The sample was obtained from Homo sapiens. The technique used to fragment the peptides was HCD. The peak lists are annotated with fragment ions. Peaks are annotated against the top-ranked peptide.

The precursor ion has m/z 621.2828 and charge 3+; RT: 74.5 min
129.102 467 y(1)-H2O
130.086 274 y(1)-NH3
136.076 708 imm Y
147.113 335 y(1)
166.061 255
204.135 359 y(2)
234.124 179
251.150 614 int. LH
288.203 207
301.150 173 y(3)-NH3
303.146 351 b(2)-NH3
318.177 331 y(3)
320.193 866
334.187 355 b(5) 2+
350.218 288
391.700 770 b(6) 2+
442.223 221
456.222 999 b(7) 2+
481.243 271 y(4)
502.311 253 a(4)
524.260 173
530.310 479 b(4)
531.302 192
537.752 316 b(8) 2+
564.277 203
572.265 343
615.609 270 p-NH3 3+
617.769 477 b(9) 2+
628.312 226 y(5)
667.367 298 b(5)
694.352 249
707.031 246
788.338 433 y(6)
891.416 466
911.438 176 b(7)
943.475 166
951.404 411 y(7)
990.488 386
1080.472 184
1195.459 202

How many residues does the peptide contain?
It contains 14 residues.

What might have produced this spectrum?
YRPLHDEYC(cam)FYNGK (high)

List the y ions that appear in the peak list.
y1, y2, y3, y4, y5, y6 and y7.

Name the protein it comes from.
DENN domain-containing protein 3 (DENND3, A2RUS2), residues 83 to 96.